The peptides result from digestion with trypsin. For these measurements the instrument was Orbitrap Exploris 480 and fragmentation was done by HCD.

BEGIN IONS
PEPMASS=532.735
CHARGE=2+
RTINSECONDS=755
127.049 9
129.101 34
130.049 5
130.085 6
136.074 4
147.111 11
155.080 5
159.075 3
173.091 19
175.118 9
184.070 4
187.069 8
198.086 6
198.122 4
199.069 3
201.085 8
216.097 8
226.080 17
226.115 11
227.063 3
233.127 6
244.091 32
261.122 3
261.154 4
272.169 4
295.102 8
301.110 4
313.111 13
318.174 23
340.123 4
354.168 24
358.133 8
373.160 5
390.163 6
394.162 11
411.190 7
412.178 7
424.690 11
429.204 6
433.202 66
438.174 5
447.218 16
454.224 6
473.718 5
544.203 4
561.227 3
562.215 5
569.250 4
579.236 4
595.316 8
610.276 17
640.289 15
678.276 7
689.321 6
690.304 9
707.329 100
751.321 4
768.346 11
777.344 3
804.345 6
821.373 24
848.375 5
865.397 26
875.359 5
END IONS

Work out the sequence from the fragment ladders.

Neutral mass 1063.455 Da (precursor m/z 532.735, 2+).

Series: y; read from: C-terminus; start: water plus a proton (19.018):
y1 147.111: +128.093 = K
y2 261.154: +114.043 = N
y3 318.174: +57.020 = G
y4 447.218: +129.044 = E
y5 610.276: +163.058 = Y
y6 707.329: +97.053 = P
y7 821.373: +114.044 = N
Beyond the last y ion, up to the whole peptide (MH+): 243.09 = possibly D + Q, or E + N, or G + W

b series read N-terminus first; origin at a proton (1.007):
b? 244.091: +243.084 = possibly D + Q, or E + N, or G + W
b? 358.133: +114.042 = N

Result: (243.084 Da)NPYEGNK, incomplete where a mass is shown.

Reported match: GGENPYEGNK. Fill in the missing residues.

GGE accounts for the 243.084 gap (calc. 243.086).
The peptide's calculated mass is 1063.457 Da.

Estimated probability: 99%
Matched peaks:
y1-H2O 129.101
y1-NH3 130.085
imm Y 136.074
y1 147.111
int. GE-CO 159.075
int. GE 187.069
a3 216.097
b3-H2O 226.080
int. PY-CO 233.127
b3 244.091
int. PY 261.122
y2 261.154
int. GEN 301.110
y3 318.174
b4-H2O 340.123
y6++ 354.168
b4 358.133
int. PYE 390.163
y7++ 411.190
y4-H2O 429.204
y4 447.218
int. PYEGN 561.227
y5 610.276
y6-H2O 689.321
y6-NH3 690.304
y6 707.329
y7-NH3 804.345
y7 821.373